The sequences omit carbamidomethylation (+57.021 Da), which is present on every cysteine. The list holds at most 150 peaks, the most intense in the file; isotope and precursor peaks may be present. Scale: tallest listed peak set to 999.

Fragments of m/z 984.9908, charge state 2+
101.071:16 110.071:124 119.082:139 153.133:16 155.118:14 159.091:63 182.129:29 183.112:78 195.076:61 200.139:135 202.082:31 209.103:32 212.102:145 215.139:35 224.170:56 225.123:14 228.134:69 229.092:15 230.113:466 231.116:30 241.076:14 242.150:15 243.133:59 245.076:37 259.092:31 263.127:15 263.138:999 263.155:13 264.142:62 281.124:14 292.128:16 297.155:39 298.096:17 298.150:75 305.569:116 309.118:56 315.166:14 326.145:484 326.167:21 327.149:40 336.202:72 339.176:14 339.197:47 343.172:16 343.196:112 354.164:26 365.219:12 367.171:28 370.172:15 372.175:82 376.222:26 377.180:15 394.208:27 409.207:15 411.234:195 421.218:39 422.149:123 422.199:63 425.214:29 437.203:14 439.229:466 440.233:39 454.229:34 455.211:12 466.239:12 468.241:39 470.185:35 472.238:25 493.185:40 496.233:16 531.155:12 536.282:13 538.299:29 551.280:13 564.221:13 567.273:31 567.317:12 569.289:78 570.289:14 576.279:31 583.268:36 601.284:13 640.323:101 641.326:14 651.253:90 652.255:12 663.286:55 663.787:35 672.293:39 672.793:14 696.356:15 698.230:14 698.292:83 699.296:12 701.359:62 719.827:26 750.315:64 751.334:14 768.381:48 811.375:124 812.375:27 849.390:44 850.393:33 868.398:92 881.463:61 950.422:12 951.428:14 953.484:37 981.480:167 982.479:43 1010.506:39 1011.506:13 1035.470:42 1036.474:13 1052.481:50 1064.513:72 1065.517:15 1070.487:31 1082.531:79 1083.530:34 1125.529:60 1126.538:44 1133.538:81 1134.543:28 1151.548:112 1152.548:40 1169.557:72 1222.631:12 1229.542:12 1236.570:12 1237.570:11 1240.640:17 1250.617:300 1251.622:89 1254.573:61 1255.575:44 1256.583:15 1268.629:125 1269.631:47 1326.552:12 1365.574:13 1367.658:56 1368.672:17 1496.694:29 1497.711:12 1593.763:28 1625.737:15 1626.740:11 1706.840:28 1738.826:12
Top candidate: VVHCSDLGLTSVPNNIPF (prob. 0.90)
Intensity explained: 47% | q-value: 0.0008 | From protein: Asporin (Aspn, Q99MQ4) | Protein positions: 78-95 | Observed mass: 1967.967 Da | Order not shown by the fragments: V1-H3, P13-N15, P17-F18
Fragment assignments: Imm-H at 110.071; y2 at 263.138; y2 iso1 at 264.142; PNN internal at 326.145; PNN internal iso1 at 327.149; b3 at 336.202; y3 at 376.222; VPNN internal at 425.214; PNNI internal at 439.229; PNNI internal iso1 at 440.233; a4 at 468.241; b4 at 496.233; PNNIP internal at 536.282; b11-H2O++ at 576.279; b5 at 583.268; b6 at 698.292; b6 iso1 at 699.296; y6 at 701.359; b7 at 811.375; b7 iso1 at 812.375; b8 at 868.398; a9 at 953.484; b9 at 981.480; b9 iso1 at 982.479; b10-H2O at 1064.513; b10-H2O iso1 at 1065.517; b10 at 1082.531; b10 iso1 at 1083.530; b11-H2O at 1151.548; b11-H2O iso1 at 1152.548; b11 at 1169.557; a12 at 1240.640; b12-H2O at 1250.617; b12-H2O iso1 at 1251.622; b12 at 1268.629; b12 iso1 at 1269.631; b15 at 1593.763; b16 at 1706.840

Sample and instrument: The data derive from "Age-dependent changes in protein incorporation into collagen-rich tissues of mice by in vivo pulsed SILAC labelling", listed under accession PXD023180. The sample was prepared from Mus musculus. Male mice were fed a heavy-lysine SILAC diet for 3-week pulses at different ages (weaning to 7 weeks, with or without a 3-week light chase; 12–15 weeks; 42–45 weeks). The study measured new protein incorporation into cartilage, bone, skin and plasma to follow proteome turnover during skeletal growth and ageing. Digestion enzyme: trypsin. Ion dissociation was performed by HCD.